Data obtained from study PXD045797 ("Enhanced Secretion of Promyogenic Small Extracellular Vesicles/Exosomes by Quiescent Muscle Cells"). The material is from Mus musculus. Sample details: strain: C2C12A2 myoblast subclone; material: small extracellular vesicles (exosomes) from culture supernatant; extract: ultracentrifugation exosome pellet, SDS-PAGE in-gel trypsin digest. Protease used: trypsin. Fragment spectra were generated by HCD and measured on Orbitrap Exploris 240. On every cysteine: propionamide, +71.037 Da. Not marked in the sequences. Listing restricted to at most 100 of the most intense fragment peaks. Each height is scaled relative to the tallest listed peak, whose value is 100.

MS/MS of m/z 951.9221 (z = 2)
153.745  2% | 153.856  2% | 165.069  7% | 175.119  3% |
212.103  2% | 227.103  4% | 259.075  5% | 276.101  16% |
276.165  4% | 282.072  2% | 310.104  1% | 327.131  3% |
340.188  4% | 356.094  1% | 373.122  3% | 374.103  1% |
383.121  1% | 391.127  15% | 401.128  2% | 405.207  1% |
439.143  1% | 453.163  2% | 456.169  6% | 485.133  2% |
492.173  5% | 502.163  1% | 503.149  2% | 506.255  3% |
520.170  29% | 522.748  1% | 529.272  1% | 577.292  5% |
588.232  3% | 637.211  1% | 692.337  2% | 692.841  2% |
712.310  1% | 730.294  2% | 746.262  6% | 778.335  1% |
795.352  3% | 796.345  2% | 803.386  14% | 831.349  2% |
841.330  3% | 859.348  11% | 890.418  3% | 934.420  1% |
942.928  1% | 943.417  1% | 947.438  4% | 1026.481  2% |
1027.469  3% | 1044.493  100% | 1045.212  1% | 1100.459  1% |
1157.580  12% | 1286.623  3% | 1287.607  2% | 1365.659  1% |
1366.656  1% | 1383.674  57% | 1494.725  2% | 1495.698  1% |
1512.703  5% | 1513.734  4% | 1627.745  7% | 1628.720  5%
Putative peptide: M[Oxidation]QDEPELPGSPEATETR [confident, 99%]
Mods: oxidation on M1
Calculated monoisotopic mass: 1901.8313 Da
Precursor error: -0.9 ppm
Bond coverage: 14 of 16
Protein's organism: Mus musculus
Peak identities:
m/z 175.12: y1+
m/z 276.17: y2+
m/z 405.21: y3+
m/z 506.26: y4+
m/z 577.29: y5+
m/z 803.39: y7+
m/z 890.42: y8+
m/z 947.44: y9+
m/z 1044.49: y10+
m/z 522.75: y10++
m/z 1157.58: y11+
m/z 1286.62: y12+
m/z 1383.67: y13+
m/z 692.34: y13++
m/z 1512.70: y14+
m/z 1627.75: y15+
m/z 276.10: b2+
m/z 391.13: b3+
m/z 520.17: b4+
m/z 746.26: b6+
m/z 859.35: b7+
m/z 1100.46: b10+
m/z 1026.48: y10-H2O+
m/z 1027.47: y10-NH3+
m/z 1365.66: y13-H2O+
m/z 1366.66: y13-NH3+
m/z 1495.70: y14-NH3+
m/z 212.10: b2-CH4SO+
m/z 259.08: b2-NH3+
m/z 327.13: b3-CH4SO+
m/z 373.12: b3-H2O+
m/z 374.10: b3-NH3+
m/z 456.17: b4-CH4SO+
m/z 502.16: b4-H2O+
m/z 503.15: b4-NH3+
m/z 795.35: b7-CH4SO+
m/z 841.33: b7-H2O+
m/z 492.17: a4+
m/z 831.35: a7+
m/z 943.42: precursor-NH3++
m/z 227.10: int EP
m/z 340.19: int PEL
m/z 692.84: y13++ iso1